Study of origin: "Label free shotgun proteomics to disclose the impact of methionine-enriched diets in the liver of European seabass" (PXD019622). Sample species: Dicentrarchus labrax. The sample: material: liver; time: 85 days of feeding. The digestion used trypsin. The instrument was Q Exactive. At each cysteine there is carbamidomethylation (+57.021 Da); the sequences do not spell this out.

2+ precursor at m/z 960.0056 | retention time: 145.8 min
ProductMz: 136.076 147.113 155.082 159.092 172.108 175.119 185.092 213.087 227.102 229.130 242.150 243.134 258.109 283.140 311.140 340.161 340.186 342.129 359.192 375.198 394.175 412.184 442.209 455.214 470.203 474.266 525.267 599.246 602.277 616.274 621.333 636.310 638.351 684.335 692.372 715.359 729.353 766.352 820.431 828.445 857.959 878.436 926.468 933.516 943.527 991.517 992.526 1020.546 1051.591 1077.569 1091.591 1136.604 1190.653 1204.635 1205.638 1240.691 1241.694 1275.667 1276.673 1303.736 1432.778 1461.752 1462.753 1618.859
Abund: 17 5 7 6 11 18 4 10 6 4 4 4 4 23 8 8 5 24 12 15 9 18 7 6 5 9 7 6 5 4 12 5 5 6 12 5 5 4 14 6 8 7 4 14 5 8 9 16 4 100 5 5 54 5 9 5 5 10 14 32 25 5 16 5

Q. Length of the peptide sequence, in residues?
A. It has 18 residues.

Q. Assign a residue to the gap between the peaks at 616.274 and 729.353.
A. Measured gap 113.079 versus residue mass 113.084: a match to leucine or isoleucine (L/I).

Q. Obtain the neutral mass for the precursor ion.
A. The calculation (m/z − 1.00728) × 2 returns 1917.997 Da.

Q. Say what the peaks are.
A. 175.12: y1 +R, 375.20: y3 +AE, 474.27: y4 +V, 621.33: y5 +F, 692.37: y6 +A, 820.43: y7 +Q, 933.52: y8 +L, 1020.55: y9 +S, 1077.57: y10 +G, 1190.65: y11 +L, 1303.74: y12 +L, 1432.78: y13 +E, 857.96: y16++ +PGQ, 616.27: b6, 729.35: b7 +L, 470.20: b5-NH3, 599.25: b6-NH3, 155.08: internal GP, 242.15: internal LQ, 243.13: internal EL, 258.11: internal QE, 283.14: internal PGQ, 340.16: internal GPGQ, 412.18: internal PGQE, 525.27: internal PGQEL, 638.35: internal PGQELL

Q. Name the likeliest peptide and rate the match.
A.
1. FGPGQELLGSLQAFVAER (confident, 99%)

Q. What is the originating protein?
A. PPC domain-containing protein (LOC127368665, A0A8C4FAV6), residues 36 to 53.

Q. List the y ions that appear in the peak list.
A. y1, y3, y4, y5, y6, y7, y8, y9, y10, y11, y12, y13 and y16.

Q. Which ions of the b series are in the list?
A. b6 and b7.